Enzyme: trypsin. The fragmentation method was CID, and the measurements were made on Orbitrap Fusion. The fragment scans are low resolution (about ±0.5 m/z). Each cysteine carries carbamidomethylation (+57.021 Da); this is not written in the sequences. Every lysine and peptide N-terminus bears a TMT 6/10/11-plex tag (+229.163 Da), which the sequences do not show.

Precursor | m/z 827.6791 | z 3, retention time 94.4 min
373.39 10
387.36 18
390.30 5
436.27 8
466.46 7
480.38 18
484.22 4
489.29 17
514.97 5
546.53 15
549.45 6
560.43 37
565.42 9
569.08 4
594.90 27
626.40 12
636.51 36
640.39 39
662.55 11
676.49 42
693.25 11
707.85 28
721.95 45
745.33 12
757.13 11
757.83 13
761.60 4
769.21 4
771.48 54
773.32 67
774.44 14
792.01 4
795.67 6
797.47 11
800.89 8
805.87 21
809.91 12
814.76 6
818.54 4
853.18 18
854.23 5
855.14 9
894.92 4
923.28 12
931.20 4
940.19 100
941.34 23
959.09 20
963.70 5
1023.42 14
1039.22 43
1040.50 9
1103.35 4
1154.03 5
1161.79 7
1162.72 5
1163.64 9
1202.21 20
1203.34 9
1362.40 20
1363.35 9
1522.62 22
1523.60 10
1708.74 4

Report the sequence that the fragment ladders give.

The precursor at m/z 827.6791 with charge 3+ has a neutral mass of 2480.015 Da.

We read the y series from the C-terminus, starting from water plus a proton (19.018):
y? 436.27: +417.25 = a stretch that the mass alone does not identify
y? 693.25: +256.98 = a gap that fits A + W, or C(+57.02) + P, or E + Q, or R + T (order open)
y? 853.18: +159.93 = C(+57.02)
y? 940.19: +87.01 = S
y? 1039.22: +99.03 = V
y? 1202.21: +162.99 = Y
y? 1362.40: +160.19 = C(+57.02)
y? 1522.62: +160.22 = C(+57.02)
y? 1708.74: +186.12 = W
The last y ion falls 772.28 short of MH+, which corresponds to a gap that fits K(+229.16) + W, after taking off the terminal +229.16 (order open)

The b series is read from the N-terminus and starts from a proton (1.007):
b1 390.30: +389.29 = C(+57.02) with the terminal +229.16
b2 489.29: +98.99 = V
b3 636.51: +147.22 = F
b4 773.32: +136.81 = H

That gives CVFHWCCYVSC{256.98}{417.25}; these steps do not settle the rest.

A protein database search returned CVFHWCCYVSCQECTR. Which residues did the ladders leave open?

256.98 Da is QE, whose residues add up to 257.101.
417.25 Da is C(+57.02)TR, whose residues add up to 417.179.
Whole peptide: calculated 2480.016 Da, measured 2480.015.

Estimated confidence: secure, 99%
Labelled peaks: 387.36 is b4++ | 390.30 is b1 | 436.27 is y3 | 480.38 is b5++ | 489.29 is b2 | 560.43 is b6++ | 636.51 is b3 | 640.39 is b7++ | 693.25 is y5 | 721.95 is b8++ | 745.33 is a4 | 761.60 is y11++ | 771.48 is b9++ | 773.32 is b4 | 774.44 is b4 iso1 | 805.87 is b10-H2O++ | 814.76 is b10++ | 853.18 is y6 | 854.23 is y6 iso1 | 855.14 is y12++ | 894.92 is b11++ | 923.28 is y13++ or y7-NH3 | 940.19 is y7 | 959.09 is b12++ | 1023.42 is b13++ | 1039.22 is y8 | 1103.35 is b14++ | 1154.03 is b15++ | 1202.21 is y9 | 1203.34 is y9 iso1 | 1362.40 is y10 | 1363.35 is y10 iso1 | 1522.62 is y11 | 1523.60 is y11 iso1 | 1708.74 is y12